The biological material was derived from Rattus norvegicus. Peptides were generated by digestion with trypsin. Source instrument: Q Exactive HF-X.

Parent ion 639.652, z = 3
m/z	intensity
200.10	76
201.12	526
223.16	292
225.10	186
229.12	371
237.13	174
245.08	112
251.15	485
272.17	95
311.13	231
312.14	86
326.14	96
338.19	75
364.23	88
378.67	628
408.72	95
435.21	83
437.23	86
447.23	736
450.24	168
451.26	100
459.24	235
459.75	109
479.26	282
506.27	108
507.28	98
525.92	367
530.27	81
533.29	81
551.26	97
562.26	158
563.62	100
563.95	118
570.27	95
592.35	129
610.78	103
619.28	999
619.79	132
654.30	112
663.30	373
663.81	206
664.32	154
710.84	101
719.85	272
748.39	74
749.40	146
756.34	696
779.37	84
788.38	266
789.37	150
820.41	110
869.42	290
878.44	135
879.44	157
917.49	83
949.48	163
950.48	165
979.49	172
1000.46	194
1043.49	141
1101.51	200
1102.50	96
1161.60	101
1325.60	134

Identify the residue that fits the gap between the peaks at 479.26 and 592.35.
gap=113.09; residue=leucine or isoleucine (L/I); residue mass=113.08

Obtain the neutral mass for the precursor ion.
In daltons, 1915.934, from (m/z − 1.00728) × 3.

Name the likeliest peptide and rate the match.
- DLIHLSHTMLHGDGTNR (very high)

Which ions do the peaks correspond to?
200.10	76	?
201.12	526	a(2)+
223.16	292	?
225.10	186	internal SH
229.12	371	b(2)+
237.13	174	?
245.08	112	?
251.15	485	internal IH
272.17	95	?
311.13	231	?
312.14	86	?
326.14	96	?
338.19	75	?
364.23	88	?
378.67	628	y(7)++
408.72	95	b(7)++
435.21	83	y(8)++
437.23	86	?
447.23	736	y(4)+
450.24	168	b(8)-H2O++
451.26	100	?
459.24	235	b(8)++
459.75	109	?
479.26	282	b(4)+
506.27	108	?
507.28	98	?
525.92	367	y(14)+++
530.27	81	?
533.29	81	?
551.26	97	y(10)++
562.26	158	y(5)+
563.62	100	?
563.95	118	?
570.27	95	?
592.35	129	b(5)+
610.78	103	y(11)-H2O++
619.28	999	y(6)+
619.79	132	y(11)++
654.30	112	y(12)-H2O++
663.30	373	y(12)++
663.81	206	?
664.32	154	?
710.84	101	y(13)-H2O++
719.85	272	y(13)++
748.39	74	?
749.40	146	?
756.34	696	y(7)+
779.37	84	y(14)-H2O++
788.38	266	y(14)++
789.37	150	?
820.41	110	?
869.42	290	y(8)+
878.44	135	?
879.44	157	?
917.49	83	b(8)+
949.48	163	?
950.48	165	?
979.49	172	?
1000.46	194	y(9)+
1043.49	141	?
1101.51	200	y(10)+
1102.50	96	?
1161.60	101	b(10)+
1325.60	134	y(12)+